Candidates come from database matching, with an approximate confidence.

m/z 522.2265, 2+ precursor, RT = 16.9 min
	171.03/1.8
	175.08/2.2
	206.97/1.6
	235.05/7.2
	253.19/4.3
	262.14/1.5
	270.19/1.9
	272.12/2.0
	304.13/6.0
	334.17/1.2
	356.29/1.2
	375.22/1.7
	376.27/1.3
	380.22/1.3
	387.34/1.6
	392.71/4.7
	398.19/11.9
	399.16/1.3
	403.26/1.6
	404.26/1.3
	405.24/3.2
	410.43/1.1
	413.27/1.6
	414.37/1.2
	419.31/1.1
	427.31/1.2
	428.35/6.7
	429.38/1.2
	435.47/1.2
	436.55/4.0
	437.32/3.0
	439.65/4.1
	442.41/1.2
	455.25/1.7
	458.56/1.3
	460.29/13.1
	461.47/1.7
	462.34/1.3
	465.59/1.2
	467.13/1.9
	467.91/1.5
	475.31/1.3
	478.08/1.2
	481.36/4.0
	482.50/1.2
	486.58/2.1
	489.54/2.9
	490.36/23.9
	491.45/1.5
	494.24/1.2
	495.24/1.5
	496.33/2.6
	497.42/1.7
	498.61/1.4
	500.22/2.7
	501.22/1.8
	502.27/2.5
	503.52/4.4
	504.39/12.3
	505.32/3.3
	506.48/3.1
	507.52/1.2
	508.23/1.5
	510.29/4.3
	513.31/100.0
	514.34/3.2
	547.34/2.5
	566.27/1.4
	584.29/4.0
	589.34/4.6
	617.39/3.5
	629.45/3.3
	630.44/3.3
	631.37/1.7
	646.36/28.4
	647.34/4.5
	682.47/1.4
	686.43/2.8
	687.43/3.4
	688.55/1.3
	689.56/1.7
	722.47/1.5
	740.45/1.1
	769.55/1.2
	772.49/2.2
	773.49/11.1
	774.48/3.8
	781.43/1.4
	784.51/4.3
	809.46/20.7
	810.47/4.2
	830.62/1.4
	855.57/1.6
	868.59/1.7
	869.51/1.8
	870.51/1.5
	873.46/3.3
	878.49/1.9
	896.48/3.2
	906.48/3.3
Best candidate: M(+15.99)SYGEGVER - 0.99
Chemical formula: C42H66N12O17S; Precursor error: -0.5 ppm; Observed mass: 1042.438 Da; Residues the ladder does not order: G6-V7
Fragment ions: 175.08 = y1, 235.05 = b2, 304.13 = y2, 398.19 = b3, 399.16 = b3 13C, 405.24 = y7++, 460.29 = y4, 461.47 = y4 13C, 513.31 = prec-H2O++, 584.29 = b5, 589.34 = y5, 646.36 = y6, 647.34 = y6 13C, 809.46 = y7, 810.47 = y7 13C, 896.48 = y8

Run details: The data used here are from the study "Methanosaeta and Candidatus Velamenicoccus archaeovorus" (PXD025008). Recorded for this sample: run type: fraction series; organism: Methanosaeta and Candidatus Velamenicoccus archaeovorus (enrichment culture); material: cells; medium: methanogenic medium with limonene as carbon source; fraction: gel slice 10. The peptides result from digestion with trypsin. MS instrument: LTQ Orbitrap Velos | fragmentation: CID. Expect fragment mass errors of up to 0.5 m/z.